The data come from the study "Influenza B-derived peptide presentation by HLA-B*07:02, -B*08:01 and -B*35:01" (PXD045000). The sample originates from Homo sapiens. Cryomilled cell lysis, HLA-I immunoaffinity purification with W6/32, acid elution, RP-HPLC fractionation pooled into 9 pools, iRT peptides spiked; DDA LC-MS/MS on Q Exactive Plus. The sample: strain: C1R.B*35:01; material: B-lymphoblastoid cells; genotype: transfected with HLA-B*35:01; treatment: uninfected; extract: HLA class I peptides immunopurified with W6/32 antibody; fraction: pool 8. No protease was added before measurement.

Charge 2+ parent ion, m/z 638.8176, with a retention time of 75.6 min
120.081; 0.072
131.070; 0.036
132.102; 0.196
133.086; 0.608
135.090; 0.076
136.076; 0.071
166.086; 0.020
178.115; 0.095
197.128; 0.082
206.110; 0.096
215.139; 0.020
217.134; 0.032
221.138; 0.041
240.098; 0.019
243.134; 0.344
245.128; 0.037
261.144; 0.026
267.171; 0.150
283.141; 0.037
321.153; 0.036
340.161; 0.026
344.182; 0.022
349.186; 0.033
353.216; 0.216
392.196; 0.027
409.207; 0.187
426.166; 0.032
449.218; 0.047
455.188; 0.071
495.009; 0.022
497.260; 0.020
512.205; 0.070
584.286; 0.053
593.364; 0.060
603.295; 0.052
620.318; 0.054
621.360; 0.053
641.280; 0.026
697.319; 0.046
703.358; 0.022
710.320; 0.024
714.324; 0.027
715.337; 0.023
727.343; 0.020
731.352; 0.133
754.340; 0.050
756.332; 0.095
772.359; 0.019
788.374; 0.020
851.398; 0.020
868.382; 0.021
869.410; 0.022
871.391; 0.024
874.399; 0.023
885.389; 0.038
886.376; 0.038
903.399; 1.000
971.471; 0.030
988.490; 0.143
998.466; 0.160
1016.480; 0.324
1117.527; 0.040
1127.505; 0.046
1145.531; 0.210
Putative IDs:
- FPFGPGQGDLEL, almost certain
PTMs: none; Formula: C60H85N13O18; Precursor mass error: +5.6 ppm; Cleavages seen: 9 of 11; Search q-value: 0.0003; Neutral mass: 1275.621 Da
Fragment ions:
120.081; 0.072 "immonium F"
131.070; 0.036 "?"
132.102; 0.196 "y1"
133.086; 0.608 "?"
135.090; 0.076 "?"
136.076; 0.071 "?"
166.086; 0.020 "?"
178.115; 0.095 "?"
197.128; 0.082 "?"
206.110; 0.096 "?"
215.139; 0.020 "?"
217.134; 0.032 "a2"
221.138; 0.041 "?"
240.098; 0.019 "?"
243.134; 0.344 "y2-H2O"
245.128; 0.037 "b2"
261.144; 0.026 "y2"
267.171; 0.150 "?"
283.141; 0.037 "internal-PGQ"
321.153; 0.036 "?"
340.161; 0.026 "internal-GPGQ"
344.182; 0.022 "?"
349.186; 0.033 "?"
353.216; 0.216 "?"
392.196; 0.027 "b3"
409.207; 0.187 "?"
426.166; 0.032 "?"
449.218; 0.047 "b4"
455.188; 0.071 "internal-PGQGD"
495.009; 0.022 "?"
497.260; 0.020 "?"
512.205; 0.070 "?"
584.286; 0.053 "internal-PFGPGQ"
593.364; 0.060 "?"
603.295; 0.052 "b6"
620.318; 0.054 "?"
621.360; 0.053 "?"
641.280; 0.026 "?"
697.319; 0.046 "?"
703.358; 0.022 "a7"
710.320; 0.024 "?"
714.324; 0.027 "b7-NH3"
715.337; 0.023 "?"
727.343; 0.020 "?"
731.352; 0.133 "b7"
754.340; 0.050 "?"
756.332; 0.095 "?"
772.359; 0.019 "?"
788.374; 0.020 "b8"
851.398; 0.020 "?"
868.382; 0.021 "?"
869.410; 0.022 "?"
871.391; 0.024 "?"
874.399; 0.023 "?"
885.389; 0.038 "b9-H2O"
886.376; 0.038 "b9-NH3"
903.399; 1.000 "b9"
971.471; 0.030 "?"
988.490; 0.143 "a10"
998.466; 0.160 "b10-H2O"
1016.480; 0.324 "b10"
1117.527; 0.040 "a11"
1127.505; 0.046 "b11-H2O"
1145.531; 0.210 "b11"